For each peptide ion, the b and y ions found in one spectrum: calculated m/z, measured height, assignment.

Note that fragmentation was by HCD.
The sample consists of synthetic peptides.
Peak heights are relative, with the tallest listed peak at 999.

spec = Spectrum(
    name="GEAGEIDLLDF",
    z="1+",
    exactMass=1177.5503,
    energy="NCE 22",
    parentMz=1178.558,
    mz_values=np.array([258.108, 394.197, 444.173, 507.281, 557.257, 622.308, 672.284, 735.392, 785.368, 898.452, 921.456, 992.494, 1013.479]),
    intensity_values=np.array([40, 20, 100, 20, 330, 60, 330, 90, 809, 999, 40, 70, 529]),
    annotation=["b3", "y3", "b5", "y4", "b6", "y5", "b7", "y6", "b8", "b9", "y8", "y9", "b10"]
)

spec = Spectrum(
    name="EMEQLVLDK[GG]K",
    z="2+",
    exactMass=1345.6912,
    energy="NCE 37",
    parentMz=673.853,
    mz_values=np.array([147.113, 261.090, 389.251, 390.133, 504.278, 518.192, 617.362, 631.276, 716.430, 829.514, 957.573, 1086.615]),
    intensity_values=np.array([90, 200, 999, 70, 490, 50, 669, 50, 559, 300, 70, 80]),
    annotation=["y1", "b2", "y2", "b3", "y3", "b4", "y4", "b5", "y5", "y6", "y7", "y8"]
)

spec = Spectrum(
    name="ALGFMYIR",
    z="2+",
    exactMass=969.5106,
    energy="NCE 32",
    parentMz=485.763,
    mz_values=np.array([175.119, 185.128, 242.150, 288.203, 451.266, 582.307, 729.375, 786.397, 899.481]),
    intensity_values=np.array([90, 240, 70, 30, 110, 230, 110, 999, 20]),
    annotation=["y1", "b2", "b3", "y2", "y3", "y4", "y5", "y6", "y7"]
)

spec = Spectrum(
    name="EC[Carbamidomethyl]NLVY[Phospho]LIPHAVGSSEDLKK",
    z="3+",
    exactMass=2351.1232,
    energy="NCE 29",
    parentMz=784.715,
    mz_values=np.array([147.113, 275.208, 290.081, 388.292, 404.123, 503.319, 517.208, 585.809, 616.276, 634.336, 660.296, 690.878, 719.393, 747.420, 806.425, 859.306, 863.447, 868.935, 918.469, 962.515, 972.390, 975.011, 1032.032, 1033.552, 1170.611, 1267.664, 1380.748]),
    intensity_values=np.array([50, 40, 220, 110, 130, 20, 100, 150, 20, 919, 10, 230, 10, 170, 10, 10, 240, 999, 879, 140, 50, 260, 320, 170, 40, 460, 10]),
    annotation=["y1", "y2", "b2", "y3", "b3", "y4", "b4", "y11++", "b5", "y12++", "b10++", "y13++", "y6", "y14++", "y7", "b6", "y8", "y15++", "y16++", "y9", "b7", "y17++", "y18++", "y10", "y11", "y12", "y13"]
)

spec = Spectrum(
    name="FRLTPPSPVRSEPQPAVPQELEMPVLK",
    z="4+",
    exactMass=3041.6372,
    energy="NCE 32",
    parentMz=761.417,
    mz_values=np.array([147.113, 260.197, 304.177, 308.184, 356.711, 400.227, 456.318, 488.937, 518.309, 531.623, 563.974, 576.338, 587.359, 592.323, 641.857, 684.375, 716.401, 732.902, 796.931, 799.446, 829.485, 845.457, 880.976, 930.510, 958.528, 1086.586, 1107.587, 1183.639, 1228.650, 1282.708]),
    intensity_values=np.array([60, 80, 20, 50, 30, 40, 230, 60, 50, 30, 10, 10, 120, 609, 20, 190, 120, 80, 999, 50, 110, 30, 619, 729, 180, 50, 30, 440, 10, 20]),
    annotation=["y1", "y2", "b2", "b5++", "b6++", "b7++", "y4", "b13+++", "b4", "b14+++", "b15+++", "b10++", "y5", "y10++", "y11++", "b12++", "y6", "b13++", "b14++", "b7", "y7", "b15++", "b16++", "b17++", "y8", "y9", "b20++", "y10", "b22++", "y11"]
)

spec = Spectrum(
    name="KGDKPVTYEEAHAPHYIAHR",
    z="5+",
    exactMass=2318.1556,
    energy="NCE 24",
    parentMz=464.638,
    mz_values=np.array([175.119, 248.653, 312.178, 313.187, 330.185, 367.862, 383.215, 391.541, 398.714, 429.246, 434.555, 447.241, 452.558, 476.237, 482.759, 496.299, 531.923, 551.289, 554.274, 565.606, 574.285, 608.629, 609.804, 630.980, 659.362, 713.852, 715.850]),
    intensity_values=np.array([250, 100, 100, 150, 500, 100, 999, 450, 150, 150, 100, 300, 100, 50, 150, 599, 200, 200, 999, 599, 200, 150, 100, 100, 150, 150, 150]),
    annotation=["y1", "y4++", "y2", "b6++", "y5++", "y9+++", "y3", "y10+++", "y6++", "b4", "y11+++", "y7++", "b12+++", "b13+++", "y8++", "y4", "y13+++", "y9++", "b15+++", "y14+++", "b10++", "b16+++", "b11++", "y16+++", "y5", "b13++", "y12++"]
)

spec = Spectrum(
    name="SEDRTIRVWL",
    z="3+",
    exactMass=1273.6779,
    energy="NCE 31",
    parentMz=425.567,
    mz_values=np.array([132.102, 217.082, 318.181, 429.725, 472.295, 479.259, 529.809, 572.299, 573.351, 589.258, 594.330, 686.435, 702.342, 787.482]),
    intensity_values=np.array([360, 130, 60, 769, 350, 200, 999, 150, 190, 50, 699, 80, 50, 120]),
    annotation=["y1", "b2", "y2", "b7++", "y7++", "b8++", "y8++", "b9++", "y4", "b5", "y9++", "y5", "b6", "y6"]
)

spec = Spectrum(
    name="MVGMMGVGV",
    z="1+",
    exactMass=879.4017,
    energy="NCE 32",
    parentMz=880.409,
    mz_values=np.array([175.108, 231.116, 274.176, 288.138, 331.198, 419.178, 462.238, 550.219, 593.279, 607.240, 650.300, 706.308]),
    intensity_values=np.array([90, 140, 70, 999, 40, 360, 140, 60, 10, 180, 20, 50]),
    annotation=["y2", "b2", "y3", "b3", "y4", "b4", "y5", "b5", "y6", "b6", "y7", "b7"]
)

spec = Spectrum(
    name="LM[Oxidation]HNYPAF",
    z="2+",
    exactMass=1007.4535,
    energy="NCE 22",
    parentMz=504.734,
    mz_values=np.array([166.086, 237.123, 261.127, 334.176, 338.150, 386.676, 398.186, 422.195, 497.239, 512.229, 611.282, 675.292, 748.341, 772.345, 843.382, 895.377]),
    intensity_values=np.array([809, 80, 10, 719, 90, 589, 30, 939, 50, 100, 60, 999, 20, 50, 809, 20]),
    annotation=["y1", "y2", "b2", "y3", "b5++", "b6++", "b3", "b7++", "y4", "b4", "y5", "b5", "y6", "b6", "b7", "y7"]
)

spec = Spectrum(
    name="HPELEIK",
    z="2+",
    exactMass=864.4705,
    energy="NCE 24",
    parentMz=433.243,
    mz_values=np.array([147.113, 235.119, 260.197, 364.162, 364.713, 389.239, 477.246, 502.324, 606.288, 631.366, 719.372, 728.419]),
    intensity_values=np.array([280, 210, 549, 20, 340, 20, 40, 70, 470, 90, 180, 999]),
    annotation=["y1", "b2", "y2", "b3", "y6++", "y3", "b4", "y4", "b5", "y5", "b6", "y6"]
)

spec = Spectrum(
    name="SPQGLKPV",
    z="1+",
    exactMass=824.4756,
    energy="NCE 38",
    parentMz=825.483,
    mz_values=np.array([185.092, 215.139, 313.151, 343.234, 370.172, 483.256, 611.351]),
    intensity_values=np.array([190, 350, 150, 170, 999, 230, 70]),
    annotation=["b2", "y2", "b3", "y3", "b4", "b5", "b6"]
)

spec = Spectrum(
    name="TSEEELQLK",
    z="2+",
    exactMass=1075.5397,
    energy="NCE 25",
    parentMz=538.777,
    mz_values=np.array([147.113, 189.087, 260.197, 318.130, 388.255, 444.737, 447.172, 488.253, 501.340, 576.215, 630.382, 689.299, 759.425, 817.357, 888.467, 930.441, 975.499]),
    intensity_values=np.array([110, 549, 150, 60, 140, 80, 70, 160, 190, 40, 260, 30, 559, 40, 999, 30, 250]),
    annotation=["y1", "b2", "y2", "b3", "y3", "y7++", "b4", "y8++", "y4", "b5", "y5", "b6", "y6", "b7", "y7", "b8", "y8"]
)